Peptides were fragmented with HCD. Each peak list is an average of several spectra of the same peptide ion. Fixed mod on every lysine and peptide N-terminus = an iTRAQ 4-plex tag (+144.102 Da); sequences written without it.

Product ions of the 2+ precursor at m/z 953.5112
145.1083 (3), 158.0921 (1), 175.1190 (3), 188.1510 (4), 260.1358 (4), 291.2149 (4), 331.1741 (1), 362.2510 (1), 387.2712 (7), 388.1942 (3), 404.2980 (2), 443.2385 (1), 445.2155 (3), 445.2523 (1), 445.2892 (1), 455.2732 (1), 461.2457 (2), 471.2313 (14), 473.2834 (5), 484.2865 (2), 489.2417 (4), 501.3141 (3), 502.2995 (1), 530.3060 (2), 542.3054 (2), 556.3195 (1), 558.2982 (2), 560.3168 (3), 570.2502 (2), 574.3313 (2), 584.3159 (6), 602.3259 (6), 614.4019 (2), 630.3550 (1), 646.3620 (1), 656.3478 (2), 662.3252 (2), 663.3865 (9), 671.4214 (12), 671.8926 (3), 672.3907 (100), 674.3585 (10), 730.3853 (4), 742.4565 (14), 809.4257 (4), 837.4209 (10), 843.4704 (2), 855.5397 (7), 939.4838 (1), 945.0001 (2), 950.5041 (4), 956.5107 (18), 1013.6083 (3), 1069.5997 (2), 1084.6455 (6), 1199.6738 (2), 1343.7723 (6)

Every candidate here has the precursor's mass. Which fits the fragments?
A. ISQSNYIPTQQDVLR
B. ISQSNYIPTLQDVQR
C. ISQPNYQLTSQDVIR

Answer: A (ISQSNYIPTQQDVLR). Matches (b and y ions) = 11 for A, 8 for B and 6 for C.

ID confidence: 99%
Ions assigned: [(145.1083, "intact tag"), (158.0921, "y1-17"), (175.1190, "y1"), (387.2712, "y3"), (445.2892, "a3"), (455.2732, "b3-18"), (473.2834, "b3"), (484.2865, "y4-18"), (502.2995, "y4"), (542.3054, "b4-18"), (560.3168, "b4"), (570.2502, "int. PTQQD"), (630.3550, "y5"), (646.3620, "a5"), (656.3478, "b5-18"), (674.3585, "b5"), (809.4257, "a6"), (837.4209, "b6"), (939.4838, "y8-17"), (945.0001, "precursor-17^2+"), (950.5041, "b7"), (956.5107, "y8"), (1069.5997, "y9")]